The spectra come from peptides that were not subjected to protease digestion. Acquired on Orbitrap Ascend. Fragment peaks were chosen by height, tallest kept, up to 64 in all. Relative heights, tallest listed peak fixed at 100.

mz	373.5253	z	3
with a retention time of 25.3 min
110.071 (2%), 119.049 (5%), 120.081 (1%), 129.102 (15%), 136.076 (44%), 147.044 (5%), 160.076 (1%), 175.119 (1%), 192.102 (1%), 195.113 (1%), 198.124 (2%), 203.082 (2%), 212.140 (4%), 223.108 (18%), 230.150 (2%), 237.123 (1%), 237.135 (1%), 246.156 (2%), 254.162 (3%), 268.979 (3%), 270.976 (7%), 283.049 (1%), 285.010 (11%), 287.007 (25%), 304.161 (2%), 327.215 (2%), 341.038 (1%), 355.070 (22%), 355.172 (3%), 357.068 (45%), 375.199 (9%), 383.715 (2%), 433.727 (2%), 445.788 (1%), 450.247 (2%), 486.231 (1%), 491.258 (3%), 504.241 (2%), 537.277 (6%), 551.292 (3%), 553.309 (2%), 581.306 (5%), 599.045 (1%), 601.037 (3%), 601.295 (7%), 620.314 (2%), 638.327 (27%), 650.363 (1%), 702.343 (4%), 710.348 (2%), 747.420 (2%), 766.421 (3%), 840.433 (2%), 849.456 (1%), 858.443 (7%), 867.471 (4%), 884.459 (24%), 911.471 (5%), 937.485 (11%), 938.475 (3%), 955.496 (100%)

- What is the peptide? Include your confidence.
  YPRTPEERA (confidence 99%)

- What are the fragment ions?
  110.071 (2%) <?>, 119.049 (5%) <?>, 120.081 (1%) <?>, 129.102 (15%) <?>, 136.076 (44%) <Imm-Y>, 147.044 (5%) <?>, 160.076 (1%) <?>, 175.119 (1%) <?>, 192.102 (1%) <?>, 195.113 (1%) <?>, 198.124 (2%) <?>, 203.082 (2%) <?>, 212.140 (4%) <?>, 223.108 (18%) <?>, 230.150 (2%) <?>, 237.123 (1%) <?>, 237.135 (1%) <?>, 246.156 (2%) <y2>, 254.162 (3%) <?>, 268.979 (3%) <?>, 270.976 (7%) <?>, 283.049 (1%) <?>, 285.010 (11%) <?>, 287.007 (25%) <?>, 304.161 (2%) <?>, 327.215 (2%) <?>, 341.038 (1%) <?>, 355.070 (22%) <?>, 355.172 (3%) <?>, 357.068 (45%) <?>, 375.199 (9%) <y3>, 383.715 (2%) <?>, 433.727 (2%) <?>, 445.788 (1%) <?>, 450.247 (2%) <?>, 486.231 (1%) <y4-H2O>, 491.258 (3%) <?>, 504.241 (2%) <y4>, 537.277 (6%) <?>, 551.292 (3%) <?>, 553.309 (2%) <?>, 581.306 (5%) <internal PRTPE>, 599.045 (1%) <?>, 601.037 (3%) <?>, 601.295 (7%) <y5>, 620.314 (2%) <?>, 638.327 (27%) <?>, 650.363 (1%) <?>, 702.343 (4%) <y6>, 710.348 (2%) <internal PRTPEE>, 747.420 (2%) <?>, 766.421 (3%) <?>, 840.433 (2%) <y7-H2O>, 849.456 (1%) <?>, 858.443 (7%) <y7>, 867.471 (4%) <?>, 884.459 (24%) <?>, 911.471 (5%) <?>, 937.485 (11%) <y8-H2O>, 938.475 (3%) <y8-NH3>, 955.496 (100%) <y8>